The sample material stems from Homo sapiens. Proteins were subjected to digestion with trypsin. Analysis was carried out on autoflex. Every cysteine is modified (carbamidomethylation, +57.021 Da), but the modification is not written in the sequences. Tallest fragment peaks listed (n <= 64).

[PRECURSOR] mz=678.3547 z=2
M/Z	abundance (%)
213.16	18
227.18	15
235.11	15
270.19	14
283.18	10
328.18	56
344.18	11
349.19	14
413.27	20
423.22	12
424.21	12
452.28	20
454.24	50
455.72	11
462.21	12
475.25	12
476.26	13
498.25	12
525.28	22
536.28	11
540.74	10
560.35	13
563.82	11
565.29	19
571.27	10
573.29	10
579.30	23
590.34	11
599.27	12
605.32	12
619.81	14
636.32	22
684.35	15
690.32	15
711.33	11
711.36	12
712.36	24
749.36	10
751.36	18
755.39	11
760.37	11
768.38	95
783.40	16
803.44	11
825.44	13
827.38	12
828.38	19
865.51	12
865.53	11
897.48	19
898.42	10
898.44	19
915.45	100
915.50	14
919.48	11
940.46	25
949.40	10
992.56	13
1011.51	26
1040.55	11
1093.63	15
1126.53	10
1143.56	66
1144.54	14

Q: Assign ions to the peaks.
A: 454.24 [y4], 525.28 [y5 +A], 711.36 [y6 +W], 768.38 [y7 +G], 915.45 [y8 +F], 1143.56 [y10 +DL], 213.16 [b2 +LV], 328.18 [b3 +D], 751.36 [y7-NH3], 898.42 [y8-NH3], 1011.51 [y9-NH3], 1126.53 [y10-NH3], 462.21 [int. FGWA], 475.25 [int. VDLF]

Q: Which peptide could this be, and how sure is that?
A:
  LVDLFGWAHLAN (very high, 99%)

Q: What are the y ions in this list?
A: y4, y5, y6, y7, y8 and y10.

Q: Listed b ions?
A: b2 and b3.